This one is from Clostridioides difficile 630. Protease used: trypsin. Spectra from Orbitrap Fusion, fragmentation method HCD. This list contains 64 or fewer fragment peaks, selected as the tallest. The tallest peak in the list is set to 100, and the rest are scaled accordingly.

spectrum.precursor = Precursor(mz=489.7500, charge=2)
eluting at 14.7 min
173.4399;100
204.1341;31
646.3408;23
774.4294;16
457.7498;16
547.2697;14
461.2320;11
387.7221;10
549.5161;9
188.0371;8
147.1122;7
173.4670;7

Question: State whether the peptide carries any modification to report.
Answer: Yes, namely oxidation on M2.

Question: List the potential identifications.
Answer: GM(+15.99)KVDEVGK, probability 99%

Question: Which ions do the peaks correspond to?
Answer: 204.1341 [y2]; 646.3408 [y6]; 774.4294 [y7]; 457.7498 [p-64^2]; 547.2697 [y5]; 461.2320 [y8^2]; 387.7221 [y7^2]; 147.1122 [y1]

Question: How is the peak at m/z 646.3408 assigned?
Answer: m/z 646.3408 is y6: the last 6 residues (VDEVGK), charge 1+.